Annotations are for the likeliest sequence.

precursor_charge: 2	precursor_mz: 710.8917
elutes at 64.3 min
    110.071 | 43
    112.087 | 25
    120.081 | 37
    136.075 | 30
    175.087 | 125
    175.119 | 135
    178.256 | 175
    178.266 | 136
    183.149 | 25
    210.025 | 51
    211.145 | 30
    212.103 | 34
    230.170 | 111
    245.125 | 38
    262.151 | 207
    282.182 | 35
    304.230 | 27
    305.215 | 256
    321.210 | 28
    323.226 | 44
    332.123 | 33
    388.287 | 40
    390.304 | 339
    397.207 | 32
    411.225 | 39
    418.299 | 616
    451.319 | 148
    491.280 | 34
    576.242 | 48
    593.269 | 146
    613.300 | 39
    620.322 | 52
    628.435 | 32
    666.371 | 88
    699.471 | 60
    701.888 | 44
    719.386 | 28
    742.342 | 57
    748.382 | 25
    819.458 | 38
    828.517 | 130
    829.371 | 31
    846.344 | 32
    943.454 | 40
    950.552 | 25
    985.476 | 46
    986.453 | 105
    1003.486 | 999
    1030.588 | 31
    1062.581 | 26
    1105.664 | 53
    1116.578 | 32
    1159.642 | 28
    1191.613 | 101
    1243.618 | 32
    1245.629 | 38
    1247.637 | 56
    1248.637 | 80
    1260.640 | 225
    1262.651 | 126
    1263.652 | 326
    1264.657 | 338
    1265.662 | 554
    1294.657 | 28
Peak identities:
- y(1) +R, 175.12
- y(2) +S, 262.15
- y(4) +W(ox)E, 593.27
- y(8), 1003.49
- b(1) +(tmtpro)-I, 418.30
- b(3) +PL, 628.44
- b(4) +A, 699.47
- b(5) +E, 828.52
- b(6) +W(ox), 1030.59
- b(7) +E, 1159.64
- y(2)-NH3, 245.13
- y(4)-NH3, 576.24
- y(8)-H2O, 985.48
- y(8)-NH3, 986.45
- a(1), 390.30
- p-H2O 2+, 701.89
- int PL-CO, 183.15
- int PL, 211.15
- int PLA, 282.18
- int EW(ox), 332.12
- int PLAE, 411.23
- int PLAEW(ox), 613.30
- int PLAEW(ox)E, 742.34
- Imm-R-NH3, 112.09
- intact tag, 305.22
Possible peptides: {"(tmtpro)-IPLAEW(ox)ESR": "good"}
Theoretical neutral mass: 1419.7683 Da; Error: +0.4 ppm; Intensity explained: 51%; Residues whose order the peaks leave open: P2-L3

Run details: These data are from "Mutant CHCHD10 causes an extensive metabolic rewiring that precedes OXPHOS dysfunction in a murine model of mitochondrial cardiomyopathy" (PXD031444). The sample originates from Mus musculus. Experimental condition: material: heart. Peptides were generated by digestion with trypsin. These are HCD spectra acquired on Orbitrap Fusion Lumos.